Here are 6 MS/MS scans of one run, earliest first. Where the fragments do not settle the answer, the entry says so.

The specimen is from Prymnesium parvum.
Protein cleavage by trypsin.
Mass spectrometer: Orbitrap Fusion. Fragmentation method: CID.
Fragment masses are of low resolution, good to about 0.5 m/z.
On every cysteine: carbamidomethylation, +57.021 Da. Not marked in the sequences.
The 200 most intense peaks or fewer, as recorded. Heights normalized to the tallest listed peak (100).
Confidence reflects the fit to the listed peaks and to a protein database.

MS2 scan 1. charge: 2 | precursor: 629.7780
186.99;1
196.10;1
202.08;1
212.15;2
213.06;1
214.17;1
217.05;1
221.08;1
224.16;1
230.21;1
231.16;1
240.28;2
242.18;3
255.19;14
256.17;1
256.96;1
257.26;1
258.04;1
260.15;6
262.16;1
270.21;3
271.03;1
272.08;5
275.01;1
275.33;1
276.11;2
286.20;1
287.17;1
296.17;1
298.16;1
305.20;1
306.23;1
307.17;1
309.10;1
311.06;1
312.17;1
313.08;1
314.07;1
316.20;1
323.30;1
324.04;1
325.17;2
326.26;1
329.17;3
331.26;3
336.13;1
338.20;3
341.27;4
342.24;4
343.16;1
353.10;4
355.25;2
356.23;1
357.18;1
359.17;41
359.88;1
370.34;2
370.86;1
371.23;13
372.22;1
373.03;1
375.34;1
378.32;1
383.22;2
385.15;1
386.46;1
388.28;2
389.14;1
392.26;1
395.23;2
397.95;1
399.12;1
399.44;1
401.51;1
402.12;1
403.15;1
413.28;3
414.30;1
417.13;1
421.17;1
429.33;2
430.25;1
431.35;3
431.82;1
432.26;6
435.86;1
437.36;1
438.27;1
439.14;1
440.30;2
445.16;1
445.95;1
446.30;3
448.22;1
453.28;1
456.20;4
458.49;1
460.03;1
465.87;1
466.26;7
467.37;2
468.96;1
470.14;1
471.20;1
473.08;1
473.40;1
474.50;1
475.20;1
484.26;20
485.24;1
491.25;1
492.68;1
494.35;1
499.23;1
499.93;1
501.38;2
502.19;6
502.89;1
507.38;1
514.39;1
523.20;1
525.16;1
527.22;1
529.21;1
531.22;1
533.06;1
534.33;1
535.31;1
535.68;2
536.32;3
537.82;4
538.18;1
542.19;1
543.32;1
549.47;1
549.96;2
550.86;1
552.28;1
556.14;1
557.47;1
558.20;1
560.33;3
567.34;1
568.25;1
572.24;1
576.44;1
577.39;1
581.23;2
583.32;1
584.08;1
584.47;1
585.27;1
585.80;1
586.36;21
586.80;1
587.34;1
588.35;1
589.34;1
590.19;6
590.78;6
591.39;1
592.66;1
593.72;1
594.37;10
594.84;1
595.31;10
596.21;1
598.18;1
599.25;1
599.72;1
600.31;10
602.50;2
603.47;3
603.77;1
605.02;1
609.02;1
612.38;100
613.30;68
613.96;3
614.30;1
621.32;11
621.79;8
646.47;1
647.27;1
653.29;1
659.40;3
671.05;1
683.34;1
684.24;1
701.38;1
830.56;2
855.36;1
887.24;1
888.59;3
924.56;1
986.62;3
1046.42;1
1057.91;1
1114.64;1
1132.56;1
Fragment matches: -
Top candidate: none found
Measured neutral mass: 1257.541 Da

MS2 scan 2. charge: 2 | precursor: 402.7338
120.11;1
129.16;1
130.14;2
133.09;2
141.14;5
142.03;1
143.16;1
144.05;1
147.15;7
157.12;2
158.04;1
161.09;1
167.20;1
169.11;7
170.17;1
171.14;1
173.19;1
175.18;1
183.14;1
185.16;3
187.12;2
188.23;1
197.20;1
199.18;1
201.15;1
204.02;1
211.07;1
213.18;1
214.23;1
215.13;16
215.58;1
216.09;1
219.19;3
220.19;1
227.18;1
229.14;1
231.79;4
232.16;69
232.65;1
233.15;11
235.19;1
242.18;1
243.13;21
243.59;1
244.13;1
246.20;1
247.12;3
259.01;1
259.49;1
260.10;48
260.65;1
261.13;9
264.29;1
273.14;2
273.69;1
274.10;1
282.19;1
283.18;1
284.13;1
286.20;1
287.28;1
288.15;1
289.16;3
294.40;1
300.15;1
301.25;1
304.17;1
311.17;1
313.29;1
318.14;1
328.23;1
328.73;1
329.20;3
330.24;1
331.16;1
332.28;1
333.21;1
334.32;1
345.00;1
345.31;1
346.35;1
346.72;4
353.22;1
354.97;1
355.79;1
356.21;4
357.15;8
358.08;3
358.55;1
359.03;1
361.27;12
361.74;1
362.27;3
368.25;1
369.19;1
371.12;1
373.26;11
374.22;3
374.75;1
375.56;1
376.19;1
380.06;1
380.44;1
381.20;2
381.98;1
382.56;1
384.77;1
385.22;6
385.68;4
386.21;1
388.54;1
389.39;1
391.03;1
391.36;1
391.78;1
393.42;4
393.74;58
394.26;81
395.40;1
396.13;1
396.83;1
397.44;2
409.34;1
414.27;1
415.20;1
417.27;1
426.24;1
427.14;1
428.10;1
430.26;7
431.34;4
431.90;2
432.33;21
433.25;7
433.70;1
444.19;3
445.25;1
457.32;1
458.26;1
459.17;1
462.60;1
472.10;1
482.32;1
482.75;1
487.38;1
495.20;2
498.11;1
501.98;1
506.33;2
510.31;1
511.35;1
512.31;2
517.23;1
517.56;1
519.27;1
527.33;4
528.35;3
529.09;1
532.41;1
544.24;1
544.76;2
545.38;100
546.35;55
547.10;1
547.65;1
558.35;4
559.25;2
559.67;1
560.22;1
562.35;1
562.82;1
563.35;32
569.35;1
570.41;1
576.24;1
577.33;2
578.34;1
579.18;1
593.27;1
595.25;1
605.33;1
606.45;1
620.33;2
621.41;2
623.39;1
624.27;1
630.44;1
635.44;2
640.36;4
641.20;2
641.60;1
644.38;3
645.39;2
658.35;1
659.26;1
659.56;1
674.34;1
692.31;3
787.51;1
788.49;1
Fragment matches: 147.15 y1+ | 361.27 y3+ | 432.33 y4+ | 545.38 y5+ | 644.38 y6+ | 260.10 b2+ | 373.26 b3+ | 444.19 b4+ | 130.14 y1-NH3+ | 640.36 b6-H2O+ | 133.09 a1+ | 232.16 a2+ | 243.13 y2-NH3+ or b2-NH3+ | 393.74 prec-H2O++ | 374.22 b3+ M+1 | 433.25 y4+ M+1 | 641.20 b6-H2O+ M+1
Top candidate: CVLATIK
How sure: 90%
Mass error: -5.5 ppm | Cleavages seen: 5 of 6 | Measured neutral mass: 803.453 Da

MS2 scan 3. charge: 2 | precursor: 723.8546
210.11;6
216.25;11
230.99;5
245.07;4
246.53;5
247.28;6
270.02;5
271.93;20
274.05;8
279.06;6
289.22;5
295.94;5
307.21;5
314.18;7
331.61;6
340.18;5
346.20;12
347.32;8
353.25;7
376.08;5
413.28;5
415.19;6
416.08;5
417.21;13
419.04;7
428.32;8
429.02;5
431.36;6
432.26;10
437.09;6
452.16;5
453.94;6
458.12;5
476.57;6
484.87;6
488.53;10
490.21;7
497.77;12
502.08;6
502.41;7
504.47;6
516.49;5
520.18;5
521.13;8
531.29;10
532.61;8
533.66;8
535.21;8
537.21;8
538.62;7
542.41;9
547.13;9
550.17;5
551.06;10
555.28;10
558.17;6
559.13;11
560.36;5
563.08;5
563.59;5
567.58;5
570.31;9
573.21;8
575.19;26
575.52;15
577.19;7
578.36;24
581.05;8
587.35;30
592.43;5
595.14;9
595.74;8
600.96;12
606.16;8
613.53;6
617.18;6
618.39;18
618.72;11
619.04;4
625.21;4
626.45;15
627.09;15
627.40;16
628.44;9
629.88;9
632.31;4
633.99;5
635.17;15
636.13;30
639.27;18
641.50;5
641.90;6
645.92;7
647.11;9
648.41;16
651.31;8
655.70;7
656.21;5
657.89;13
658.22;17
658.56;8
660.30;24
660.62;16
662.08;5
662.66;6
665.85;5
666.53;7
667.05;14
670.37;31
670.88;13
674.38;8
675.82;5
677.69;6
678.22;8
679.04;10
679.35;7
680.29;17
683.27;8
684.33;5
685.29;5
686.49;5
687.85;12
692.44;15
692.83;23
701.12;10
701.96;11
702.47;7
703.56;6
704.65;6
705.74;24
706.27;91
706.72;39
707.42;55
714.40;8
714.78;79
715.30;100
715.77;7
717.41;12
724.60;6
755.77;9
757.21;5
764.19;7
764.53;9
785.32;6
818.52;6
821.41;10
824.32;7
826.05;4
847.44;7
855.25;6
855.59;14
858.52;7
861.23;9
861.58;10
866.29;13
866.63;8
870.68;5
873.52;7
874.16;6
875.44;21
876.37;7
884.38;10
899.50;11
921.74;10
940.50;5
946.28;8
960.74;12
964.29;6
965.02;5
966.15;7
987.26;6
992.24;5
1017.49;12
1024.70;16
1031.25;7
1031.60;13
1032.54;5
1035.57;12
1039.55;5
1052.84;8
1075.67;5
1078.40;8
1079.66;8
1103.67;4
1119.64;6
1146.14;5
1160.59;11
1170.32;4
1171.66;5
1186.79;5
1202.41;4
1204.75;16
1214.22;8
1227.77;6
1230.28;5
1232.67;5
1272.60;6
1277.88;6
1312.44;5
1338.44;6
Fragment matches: -
Top candidate: unknown
Measured neutral mass: 1445.695 Da

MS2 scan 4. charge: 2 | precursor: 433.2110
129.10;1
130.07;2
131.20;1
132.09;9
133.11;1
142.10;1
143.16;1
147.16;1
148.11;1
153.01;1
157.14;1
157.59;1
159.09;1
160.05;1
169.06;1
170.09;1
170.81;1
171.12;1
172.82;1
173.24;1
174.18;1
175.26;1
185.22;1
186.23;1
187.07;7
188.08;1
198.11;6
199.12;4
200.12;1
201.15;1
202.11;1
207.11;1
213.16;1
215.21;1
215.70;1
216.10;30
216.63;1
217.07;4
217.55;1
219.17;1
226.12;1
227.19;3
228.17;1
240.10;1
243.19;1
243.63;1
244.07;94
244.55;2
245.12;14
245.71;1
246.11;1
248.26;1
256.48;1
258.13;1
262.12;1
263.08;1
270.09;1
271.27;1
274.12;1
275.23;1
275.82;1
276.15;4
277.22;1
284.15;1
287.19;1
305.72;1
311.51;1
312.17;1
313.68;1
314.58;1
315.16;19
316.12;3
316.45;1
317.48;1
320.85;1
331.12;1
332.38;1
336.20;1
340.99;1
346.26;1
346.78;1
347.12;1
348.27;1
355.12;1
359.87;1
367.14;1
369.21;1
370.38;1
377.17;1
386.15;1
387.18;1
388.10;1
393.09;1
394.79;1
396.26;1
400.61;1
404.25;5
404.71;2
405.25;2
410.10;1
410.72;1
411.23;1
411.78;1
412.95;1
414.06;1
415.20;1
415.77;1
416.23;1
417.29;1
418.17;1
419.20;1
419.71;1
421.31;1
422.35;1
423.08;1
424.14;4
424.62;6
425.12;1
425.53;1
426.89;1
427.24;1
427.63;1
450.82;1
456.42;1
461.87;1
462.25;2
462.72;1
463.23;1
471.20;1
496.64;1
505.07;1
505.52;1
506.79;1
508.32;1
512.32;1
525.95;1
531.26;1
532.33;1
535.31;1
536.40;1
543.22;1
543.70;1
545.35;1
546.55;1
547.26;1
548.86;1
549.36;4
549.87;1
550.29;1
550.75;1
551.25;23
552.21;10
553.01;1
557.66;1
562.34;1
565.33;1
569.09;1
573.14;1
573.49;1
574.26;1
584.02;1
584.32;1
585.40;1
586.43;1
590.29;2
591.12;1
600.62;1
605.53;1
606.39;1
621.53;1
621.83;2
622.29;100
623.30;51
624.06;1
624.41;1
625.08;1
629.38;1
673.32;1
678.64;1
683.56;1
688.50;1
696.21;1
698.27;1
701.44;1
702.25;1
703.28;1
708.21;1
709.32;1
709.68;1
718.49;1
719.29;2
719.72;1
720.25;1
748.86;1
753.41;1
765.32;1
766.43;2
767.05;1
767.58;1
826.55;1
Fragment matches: 276.15 y2+ | 404.25 y3+ | 551.25 y4+ | 622.29 y5+ | 244.07 b2+ | 315.16 b3+ | 462.25 b4+ | 216.10 a2+ | 424.14 prec-H2O++ | 552.21 y4+ M+1 | 623.30 y5+ M+1
Top candidate: GWAFQEK
How sure: 95%
Mass error: -6.4 ppm | Cleavages seen: 4 of 6 | Protein's organism: Prymnesium parvum | Measured neutral mass: 864.407 Da

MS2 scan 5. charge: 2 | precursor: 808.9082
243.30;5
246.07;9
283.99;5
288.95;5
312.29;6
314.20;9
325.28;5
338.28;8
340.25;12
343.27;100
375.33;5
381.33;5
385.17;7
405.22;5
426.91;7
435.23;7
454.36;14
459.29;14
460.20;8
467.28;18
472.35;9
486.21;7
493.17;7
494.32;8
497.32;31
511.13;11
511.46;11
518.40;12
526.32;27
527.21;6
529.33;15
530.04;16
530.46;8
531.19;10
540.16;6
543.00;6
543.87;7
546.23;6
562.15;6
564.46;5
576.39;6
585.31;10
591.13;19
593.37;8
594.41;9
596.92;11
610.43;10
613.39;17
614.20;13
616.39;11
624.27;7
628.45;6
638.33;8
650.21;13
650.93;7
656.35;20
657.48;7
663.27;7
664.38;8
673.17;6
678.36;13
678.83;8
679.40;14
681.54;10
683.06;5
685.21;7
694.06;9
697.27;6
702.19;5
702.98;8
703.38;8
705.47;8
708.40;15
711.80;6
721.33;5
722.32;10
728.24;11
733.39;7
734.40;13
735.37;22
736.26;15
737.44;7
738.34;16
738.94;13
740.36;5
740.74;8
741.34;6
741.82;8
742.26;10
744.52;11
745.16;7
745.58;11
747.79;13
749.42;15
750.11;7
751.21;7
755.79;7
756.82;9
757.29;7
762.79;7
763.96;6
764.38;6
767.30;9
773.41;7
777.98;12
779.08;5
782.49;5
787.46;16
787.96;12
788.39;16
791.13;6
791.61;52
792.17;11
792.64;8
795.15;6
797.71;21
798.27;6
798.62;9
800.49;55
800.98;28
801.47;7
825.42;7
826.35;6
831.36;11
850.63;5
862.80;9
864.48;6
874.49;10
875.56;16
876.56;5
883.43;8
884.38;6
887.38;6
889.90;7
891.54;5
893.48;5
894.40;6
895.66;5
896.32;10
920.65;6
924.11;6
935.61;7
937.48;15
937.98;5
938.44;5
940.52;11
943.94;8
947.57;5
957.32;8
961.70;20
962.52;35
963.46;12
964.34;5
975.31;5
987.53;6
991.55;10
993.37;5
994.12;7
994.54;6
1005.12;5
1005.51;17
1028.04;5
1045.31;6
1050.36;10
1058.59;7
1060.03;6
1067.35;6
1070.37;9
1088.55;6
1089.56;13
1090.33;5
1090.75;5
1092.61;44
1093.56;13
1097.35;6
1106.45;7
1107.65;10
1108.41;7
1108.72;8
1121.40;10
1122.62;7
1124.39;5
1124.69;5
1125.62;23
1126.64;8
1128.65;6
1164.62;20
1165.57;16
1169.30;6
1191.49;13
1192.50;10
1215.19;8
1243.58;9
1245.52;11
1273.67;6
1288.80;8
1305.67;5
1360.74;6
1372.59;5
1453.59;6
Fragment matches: -
Top candidate: no peptide assigned
Measured neutral mass: 1615.802 Da

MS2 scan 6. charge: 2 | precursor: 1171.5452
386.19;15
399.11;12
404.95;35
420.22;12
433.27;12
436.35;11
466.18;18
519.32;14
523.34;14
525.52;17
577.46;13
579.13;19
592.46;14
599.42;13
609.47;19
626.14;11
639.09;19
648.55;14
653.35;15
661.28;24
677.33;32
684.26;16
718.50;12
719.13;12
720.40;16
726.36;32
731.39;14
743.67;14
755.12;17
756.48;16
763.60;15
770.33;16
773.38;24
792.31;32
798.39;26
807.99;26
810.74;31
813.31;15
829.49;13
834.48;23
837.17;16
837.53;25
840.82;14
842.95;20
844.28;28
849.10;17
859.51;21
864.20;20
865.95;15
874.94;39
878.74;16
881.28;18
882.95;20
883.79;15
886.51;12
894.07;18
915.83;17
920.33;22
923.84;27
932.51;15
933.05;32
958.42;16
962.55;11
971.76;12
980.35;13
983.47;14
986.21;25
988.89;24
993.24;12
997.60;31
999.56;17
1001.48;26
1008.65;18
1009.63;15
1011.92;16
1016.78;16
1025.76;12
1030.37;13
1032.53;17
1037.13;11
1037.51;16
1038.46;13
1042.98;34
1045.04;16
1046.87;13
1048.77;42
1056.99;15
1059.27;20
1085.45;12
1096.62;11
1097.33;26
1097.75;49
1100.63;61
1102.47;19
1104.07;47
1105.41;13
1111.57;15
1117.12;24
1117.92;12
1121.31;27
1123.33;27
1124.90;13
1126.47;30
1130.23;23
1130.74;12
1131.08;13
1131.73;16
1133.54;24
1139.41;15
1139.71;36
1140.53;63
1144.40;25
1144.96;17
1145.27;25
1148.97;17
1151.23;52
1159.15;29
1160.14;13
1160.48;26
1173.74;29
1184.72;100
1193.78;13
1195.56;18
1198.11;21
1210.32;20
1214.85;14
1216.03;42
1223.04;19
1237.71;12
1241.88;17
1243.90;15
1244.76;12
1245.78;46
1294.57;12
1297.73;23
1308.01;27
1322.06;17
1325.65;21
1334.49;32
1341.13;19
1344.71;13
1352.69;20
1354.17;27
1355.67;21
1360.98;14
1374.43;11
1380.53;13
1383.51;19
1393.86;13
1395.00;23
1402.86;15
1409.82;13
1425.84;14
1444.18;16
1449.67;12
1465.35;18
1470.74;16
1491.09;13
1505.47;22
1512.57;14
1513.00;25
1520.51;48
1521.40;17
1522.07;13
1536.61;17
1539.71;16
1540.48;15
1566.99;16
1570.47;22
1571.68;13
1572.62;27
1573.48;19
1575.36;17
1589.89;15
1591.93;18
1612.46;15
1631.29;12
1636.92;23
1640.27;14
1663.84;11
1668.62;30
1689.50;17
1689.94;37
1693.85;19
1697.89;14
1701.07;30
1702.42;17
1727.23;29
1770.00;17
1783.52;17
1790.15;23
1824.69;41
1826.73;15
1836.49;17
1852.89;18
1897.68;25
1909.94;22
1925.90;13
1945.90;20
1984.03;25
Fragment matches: 837.53 y7+ | 1097.75 y9+ | 1184.72 y10+ | 1297.73 y11+ | 1689.94 y15+ | 1909.94 y17+ | 433.27 b4+ | 653.35 b6+ | 1245.78 b12+ | 1668.62 b15+ | 1984.03 b18+ | 1140.53 b11-H2O+ | 1852.89 y16+ or b17-H2O+
Top candidate: M(+15.99)DGIGYSGM(+15.99)TISPYYDSLLVK
How sure: 90%
Mass error: -4.2 ppm | Cleavages seen: 8 of 20 | Protein's organism: Prymnesium parvum | Measured neutral mass: 2341.076 Da